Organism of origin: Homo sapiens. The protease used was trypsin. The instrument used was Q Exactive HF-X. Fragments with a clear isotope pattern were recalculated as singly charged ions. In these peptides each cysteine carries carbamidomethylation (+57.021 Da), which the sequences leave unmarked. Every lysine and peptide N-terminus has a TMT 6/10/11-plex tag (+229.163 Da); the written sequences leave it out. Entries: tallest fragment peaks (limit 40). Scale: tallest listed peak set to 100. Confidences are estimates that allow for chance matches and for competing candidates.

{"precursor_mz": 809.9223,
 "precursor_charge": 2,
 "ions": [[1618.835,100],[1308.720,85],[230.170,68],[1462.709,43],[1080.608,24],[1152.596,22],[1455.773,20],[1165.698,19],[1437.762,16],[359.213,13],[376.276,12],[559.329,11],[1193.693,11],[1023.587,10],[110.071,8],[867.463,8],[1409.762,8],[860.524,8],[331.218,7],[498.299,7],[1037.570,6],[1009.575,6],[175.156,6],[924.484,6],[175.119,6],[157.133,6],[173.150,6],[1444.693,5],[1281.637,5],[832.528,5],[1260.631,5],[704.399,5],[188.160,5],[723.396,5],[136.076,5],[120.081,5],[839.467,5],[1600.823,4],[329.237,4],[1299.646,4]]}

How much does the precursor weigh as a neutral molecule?
1617.830 Da; that is (m/z − 1.00728) times 2.

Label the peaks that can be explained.
y9 1260.631
b1 +E 359.213
b4 +GSK 860.524
b5 +Y 1023.587
b6 +G 1080.608
b7 +I 1193.693
b8 +D 1308.720
b9 +E 1437.762
a1 331.218
a4 832.528
a7 1165.698
a9 1409.762
prec 1618.835
immonium Y 136.076
whole tag 230.170

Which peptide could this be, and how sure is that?
EGSKYGIDEY [0.99]